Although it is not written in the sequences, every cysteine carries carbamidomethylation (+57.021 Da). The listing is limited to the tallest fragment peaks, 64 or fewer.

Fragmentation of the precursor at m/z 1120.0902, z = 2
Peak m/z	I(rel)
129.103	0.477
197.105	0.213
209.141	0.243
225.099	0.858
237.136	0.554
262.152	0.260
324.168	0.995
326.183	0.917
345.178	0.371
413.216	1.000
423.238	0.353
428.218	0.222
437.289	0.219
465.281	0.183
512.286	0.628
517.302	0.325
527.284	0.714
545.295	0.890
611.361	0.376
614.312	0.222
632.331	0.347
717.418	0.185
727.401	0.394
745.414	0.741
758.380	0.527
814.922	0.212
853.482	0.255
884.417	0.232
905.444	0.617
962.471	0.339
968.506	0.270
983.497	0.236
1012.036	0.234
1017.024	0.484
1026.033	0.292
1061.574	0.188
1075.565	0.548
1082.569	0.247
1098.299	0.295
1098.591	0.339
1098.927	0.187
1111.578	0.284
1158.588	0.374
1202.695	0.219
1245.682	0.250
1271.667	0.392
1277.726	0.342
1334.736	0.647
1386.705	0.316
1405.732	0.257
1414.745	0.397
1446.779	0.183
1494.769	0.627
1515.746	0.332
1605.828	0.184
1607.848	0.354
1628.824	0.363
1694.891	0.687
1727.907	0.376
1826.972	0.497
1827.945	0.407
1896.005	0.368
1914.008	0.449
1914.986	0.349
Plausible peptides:
1. KTDTVSLCGPVIDEIVVSHVA	99%
Mods: only the fixed ones | Calculated monoisotopic mass: 2238.1566 Da | Precursor mass error: +4.1 ppm | Intensity explained: 79% | Bonds covered: 16 of 20 | Measured neutral mass: 2238.166 Da | Stretches of unproven order: K1-D3, T4-V5, P10-V11
Peak identities: y3 at 326.18 | y4 at 413.22 | y5 at 512.29 | y6 at 611.36 | y8 at 853.48 | y9 at 968.51 | y12 at 1277.73 | y13 at 1334.74 | y14 at 1494.77 | y15 at 1607.85 | y16 at 1694.89 | b3 at 345.18 | b5 at 545.30 | b6 at 632.33 | b7 at 745.41 | b8 at 905.44 | b9 at 962.47 | b11 at 1158.59 | b12 at 1271.67 | b13 at 1386.71 | b14 at 1515.75 | b14^2 at 758.38 | b15 at 1628.82 | b15^2 at 814.92 | b16 at 1727.91 | b17 at 1826.97 | b18 at 1914.01 | b19^2 at 1026.03 | b20^2 at 1075.57 | b4-H2O at 428.22 | b5-H2O at 527.28 | b6-H2O at 614.31 | b7-H2O at 727.40 | b18-H2O at 1896.01 | b19-H2O^2 at 1017.02 | a5 at 517.30 | a7 at 717.42 | prec-NH3^2 at 1111.58 | SH-CO internal at 197.11 | HV-CO internal at 209.14 | SH internal at 225.10 | HV internal at 237.14 | VSH internal at 324.17 | VVSH internal at 423.24

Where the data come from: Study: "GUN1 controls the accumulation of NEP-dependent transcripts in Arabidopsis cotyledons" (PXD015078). The sample derives from Arabidopsis thaliana. Peptides were generated by digestion with trypsin. The mass spectrometer used for acquisition was Q Exactive.